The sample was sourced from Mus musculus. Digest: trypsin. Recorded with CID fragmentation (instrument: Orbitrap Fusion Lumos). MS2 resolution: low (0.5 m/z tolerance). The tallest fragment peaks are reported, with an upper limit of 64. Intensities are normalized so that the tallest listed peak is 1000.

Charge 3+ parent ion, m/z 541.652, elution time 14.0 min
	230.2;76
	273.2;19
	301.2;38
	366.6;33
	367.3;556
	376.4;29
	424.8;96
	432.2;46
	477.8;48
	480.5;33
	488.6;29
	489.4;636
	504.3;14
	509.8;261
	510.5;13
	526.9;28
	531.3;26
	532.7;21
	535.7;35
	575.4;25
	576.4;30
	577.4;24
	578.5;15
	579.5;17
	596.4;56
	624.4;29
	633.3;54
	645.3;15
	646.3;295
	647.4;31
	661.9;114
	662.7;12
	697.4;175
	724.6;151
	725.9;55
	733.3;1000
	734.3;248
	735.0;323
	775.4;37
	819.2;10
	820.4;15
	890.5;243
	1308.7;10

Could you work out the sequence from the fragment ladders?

The precursor sits at m/z 541.652 with charge 3+, so the neutral mass is 1621.934 Da.

b ladder, read from the N-terminal end, beginning with a proton (1.007):
b1 301.2: +300.2 = A with the terminal +229.16
b2 432.2: +131.0 = M
b3 531.3: +99.1 = V
b4 646.3: +115.0 = D
b5 775.4: +129.1 = E
b6 890.5: +115.1 = D
Difference between MH+ less water and the last b ion: 714.4 = perhaps K(+229.16) + K(+229.16)

Sequence with mass gaps: [+229.1629]-AMVDED[714.4].

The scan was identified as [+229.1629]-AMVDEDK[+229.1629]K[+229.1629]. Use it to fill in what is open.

714.4: K[+229.1629]K[+229.1629], 714.516 by calculation
Peptide mass: 1621.932 Da (calculated).

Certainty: very high
Peaks accounted for: 273.2 = a1 | 301.2 = b1 | 367.3 = y2^2+ | 376.4 = y1 | 424.8 = y3^2+ | 432.2 = b2 | 480.5 = y4-H2O^2+ | 489.4 = y4^2+ | 531.3 = b3 | 535.7 = parent-H2O^3+ | 596.4 = y6^2+ | 624.4 = b7^2+ | 646.3 = b4 | 647.4 = b4 isotope | 661.9 = y7^2+ | 733.3 = y2 | 734.3 = y2 isotope | 775.4 = b5 | 890.5 = b6